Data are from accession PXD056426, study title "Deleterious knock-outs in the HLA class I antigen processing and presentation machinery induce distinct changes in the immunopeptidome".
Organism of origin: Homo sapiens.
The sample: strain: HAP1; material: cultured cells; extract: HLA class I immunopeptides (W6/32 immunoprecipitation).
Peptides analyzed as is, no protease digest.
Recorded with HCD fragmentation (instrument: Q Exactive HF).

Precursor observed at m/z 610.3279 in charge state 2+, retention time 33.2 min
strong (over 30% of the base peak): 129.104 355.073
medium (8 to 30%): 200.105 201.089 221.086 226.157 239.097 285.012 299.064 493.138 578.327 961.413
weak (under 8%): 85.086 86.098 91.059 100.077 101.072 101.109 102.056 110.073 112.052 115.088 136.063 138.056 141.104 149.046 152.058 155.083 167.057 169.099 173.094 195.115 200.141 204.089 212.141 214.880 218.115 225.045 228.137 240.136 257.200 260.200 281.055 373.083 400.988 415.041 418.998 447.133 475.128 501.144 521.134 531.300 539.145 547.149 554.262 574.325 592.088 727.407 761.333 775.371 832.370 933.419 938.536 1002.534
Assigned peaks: 86.098 -> L/I immonium, 101.072 -> Q immonium, 101.109 -> a1, 102.056 -> E immonium, 200.105 -> y2-H2O, 201.089 -> y2-NH3, 212.141 -> b2-CH4SO, 218.115 -> y2, 531.300 -> b5, 574.325 -> y5, 578.327 -> p-CH4SO++, 775.371 -> b7, 938.536 -> b9-CH4SO, 1002.534 -> b9
First choice: KM[Oxidation]AAIDEKVQA
Conf.: probable, 90%
Mods: oxidation on M2; Elemental formula: C51H90N14O18S; Calculated monoisotopic mass: 1218.6278 Da; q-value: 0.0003; Protein match: Tetratricopeptide repeat protein 28 (TTC28, Q96AY4); Residues: 2346-2356; Organism: Homo sapiens